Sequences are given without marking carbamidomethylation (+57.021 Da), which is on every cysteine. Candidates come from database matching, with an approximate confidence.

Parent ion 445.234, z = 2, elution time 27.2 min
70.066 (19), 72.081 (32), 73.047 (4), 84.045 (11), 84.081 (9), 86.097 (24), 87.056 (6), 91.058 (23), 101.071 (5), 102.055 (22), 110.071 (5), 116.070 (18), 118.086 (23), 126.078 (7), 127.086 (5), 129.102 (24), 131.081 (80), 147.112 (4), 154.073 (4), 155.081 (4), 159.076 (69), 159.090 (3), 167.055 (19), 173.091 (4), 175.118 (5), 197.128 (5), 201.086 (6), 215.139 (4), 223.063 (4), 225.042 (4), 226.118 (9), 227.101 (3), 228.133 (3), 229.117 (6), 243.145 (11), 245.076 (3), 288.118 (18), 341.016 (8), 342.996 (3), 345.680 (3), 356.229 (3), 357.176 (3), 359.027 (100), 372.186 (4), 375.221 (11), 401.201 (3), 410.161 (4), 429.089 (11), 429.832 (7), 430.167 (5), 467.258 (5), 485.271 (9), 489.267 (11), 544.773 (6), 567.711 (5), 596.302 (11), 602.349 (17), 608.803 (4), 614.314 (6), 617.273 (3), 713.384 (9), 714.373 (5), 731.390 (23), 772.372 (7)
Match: SAELNKEV
ID confidence: 98%
Mods: none
Molecular formula: C37H64N10O15
Protein: Keratin, type I cytoskeletal 13 (KRT13, P13646)
Position in protein: 300-307
Cleavage: one end was not made by the enzyme
Order taken from the database: S1-A2, K6-E7
Peak labels: 72.081 Imm-V, 84.045 Imm-E-H2O, 84.081 Imm-K-NH3, 86.097 Imm-L/I, 87.056 Imm-N, 102.055 Imm-E, 118.086 y1, 131.081 a2, 159.076 b2, 173.091 int. AE-CO, 201.086 int. AE, 228.133 int. LN, 229.117 y2-H2O, 243.145 int. NK, 288.118 b3, 356.229 int. LNK, 357.176 int. ELN, 372.186 int. NKE, 375.221 y3, 401.201 b4, 485.271 int. ELNK, 489.267 y4, 602.349 y5, 713.384 y6-H2O, 714.373 y6-NH3, 731.390 y6, 772.372 b7

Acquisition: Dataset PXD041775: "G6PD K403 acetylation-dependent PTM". Species: Homo sapiens. Protease for the digest: trypsin. Instrument used: Q Exactive. Fragmentation used: HCD.